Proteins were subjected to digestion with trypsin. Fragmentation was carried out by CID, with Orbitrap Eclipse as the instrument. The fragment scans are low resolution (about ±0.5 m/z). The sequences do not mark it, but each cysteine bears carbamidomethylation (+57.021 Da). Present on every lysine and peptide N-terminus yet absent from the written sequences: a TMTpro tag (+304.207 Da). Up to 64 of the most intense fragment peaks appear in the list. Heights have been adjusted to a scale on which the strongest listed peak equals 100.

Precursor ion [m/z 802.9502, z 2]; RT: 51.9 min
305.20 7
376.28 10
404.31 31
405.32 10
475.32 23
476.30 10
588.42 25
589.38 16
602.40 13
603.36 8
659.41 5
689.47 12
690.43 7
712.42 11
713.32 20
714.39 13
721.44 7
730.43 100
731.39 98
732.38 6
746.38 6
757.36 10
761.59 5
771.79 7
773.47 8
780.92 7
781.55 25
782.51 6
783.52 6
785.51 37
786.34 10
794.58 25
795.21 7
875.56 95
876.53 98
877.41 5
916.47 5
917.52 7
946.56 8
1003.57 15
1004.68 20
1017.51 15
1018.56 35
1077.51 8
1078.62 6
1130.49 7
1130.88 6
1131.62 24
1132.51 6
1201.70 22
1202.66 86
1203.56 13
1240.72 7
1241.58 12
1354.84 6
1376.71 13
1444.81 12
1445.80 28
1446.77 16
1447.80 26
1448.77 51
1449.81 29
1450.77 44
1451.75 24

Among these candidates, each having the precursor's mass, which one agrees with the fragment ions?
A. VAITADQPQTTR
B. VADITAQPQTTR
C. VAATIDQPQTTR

VAITADQPQTTR, option A. The matched b and y ions number 12 for A, 8 for B and 8 for C.

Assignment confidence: very strong, 99%
Fragment ions: [(376.28, "a1+"), (404.31, "b1+"), (405.32, "b1+ M+1"), (475.32, "b2+"), (476.30, "b2+ M+1"), (588.42, "b3+"), (602.40, "y5+"), (689.47, "b4+"), (712.42, "y6-H2O+"), (713.32, "y6-NH3+"), (730.43, "y6+"), (875.56, "b6+"), (916.47, "y8+"), (1003.57, "b7+"), (1017.51, "y9+"), (1130.49, "y10+"), (1201.70, "y11+")]